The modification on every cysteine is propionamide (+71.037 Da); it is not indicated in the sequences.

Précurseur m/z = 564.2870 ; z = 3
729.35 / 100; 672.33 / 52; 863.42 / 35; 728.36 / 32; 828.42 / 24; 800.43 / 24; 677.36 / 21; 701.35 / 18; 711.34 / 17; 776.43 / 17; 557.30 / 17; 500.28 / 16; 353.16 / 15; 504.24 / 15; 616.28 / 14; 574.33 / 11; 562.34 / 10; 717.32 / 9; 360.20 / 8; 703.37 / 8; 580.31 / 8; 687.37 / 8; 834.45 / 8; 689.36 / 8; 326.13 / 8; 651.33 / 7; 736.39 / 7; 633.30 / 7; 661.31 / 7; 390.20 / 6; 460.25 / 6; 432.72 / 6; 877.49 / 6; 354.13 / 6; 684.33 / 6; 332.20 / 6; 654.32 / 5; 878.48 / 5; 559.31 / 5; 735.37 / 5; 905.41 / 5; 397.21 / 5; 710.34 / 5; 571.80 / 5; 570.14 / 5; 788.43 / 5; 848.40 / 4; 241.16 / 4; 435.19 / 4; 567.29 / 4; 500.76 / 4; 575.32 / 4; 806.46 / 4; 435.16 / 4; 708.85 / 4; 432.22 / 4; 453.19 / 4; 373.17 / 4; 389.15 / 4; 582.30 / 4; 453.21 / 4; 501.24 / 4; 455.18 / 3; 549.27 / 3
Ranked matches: {"LRTEGDGVYT(-h2o)LNNEK": "85%"}
Mods: dehydration on T10; Elemental formula: C72H115N21O26; Theoretical neutral mass: 1689.8322 Da; Precursor mass error: +4.1 ppm; Explained intensity: 50%; Bond coverage: 8 of 14; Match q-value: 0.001; Source protein: Haptoglobin (HP, P00738); Residues: 117-131; Species: Homo sapiens; Measured neutral mass: 1689.839 Da; Order taken from the database: L1-R2, T3-E4, Y9-L11, N13-K15
Marked peaks: 373.17 = y3-NH3 | 390.20 = y3 | 432.22 = y7²⁺ | 435.19 = int DGVY | 500.28 = b4 | 504.24 = y4 | 557.30 = b5 | 651.33 = b12²⁺ | 654.32 = b6-H2O | 672.33 = b6 | 701.35 = a7 | 711.34 = y13²⁺ | 729.35 = b7 | 800.43 = a8 | 828.42 = b8 | 863.42 = y7

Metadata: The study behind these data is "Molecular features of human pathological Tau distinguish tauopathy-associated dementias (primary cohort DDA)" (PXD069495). Sampled organism(s): Homo sapiens. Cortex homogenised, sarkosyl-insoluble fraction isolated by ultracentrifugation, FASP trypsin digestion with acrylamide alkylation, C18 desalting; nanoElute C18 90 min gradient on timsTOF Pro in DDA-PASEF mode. Protease used: trypsin. Analysis was carried out on timsTOF Pro.